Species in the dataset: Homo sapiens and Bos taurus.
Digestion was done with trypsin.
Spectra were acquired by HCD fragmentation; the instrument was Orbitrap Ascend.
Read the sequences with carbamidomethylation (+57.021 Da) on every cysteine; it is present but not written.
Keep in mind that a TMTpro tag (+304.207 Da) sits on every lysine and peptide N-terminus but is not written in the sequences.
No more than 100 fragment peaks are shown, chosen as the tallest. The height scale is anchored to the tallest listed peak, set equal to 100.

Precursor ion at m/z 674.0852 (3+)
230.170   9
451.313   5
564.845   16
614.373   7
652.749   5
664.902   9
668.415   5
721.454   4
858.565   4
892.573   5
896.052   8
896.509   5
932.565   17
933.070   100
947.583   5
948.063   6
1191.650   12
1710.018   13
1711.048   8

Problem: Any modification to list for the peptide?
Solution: Nope.

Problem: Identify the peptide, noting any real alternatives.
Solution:
* YLKDVTLQK, probability 99%

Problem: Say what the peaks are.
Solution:
* 451.313 = y1+
* 564.845 = b4++
* 614.373 = b5++
* 664.902 = b6++
* 668.415 = precursor-NH3+++
* 721.454 = b7++
* 892.573 = y5+

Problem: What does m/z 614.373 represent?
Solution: Assignment for m/z 614.373: b5++, i.e. the first 5 residues (YLKDV), charge 2+.

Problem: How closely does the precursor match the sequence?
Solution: The error is -10.5 ppm relative to the theoretical m/z of 674.0923.

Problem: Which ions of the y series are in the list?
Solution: y1 and y5.

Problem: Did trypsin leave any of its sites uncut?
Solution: Cleavage was missed after K3, for a total of 1.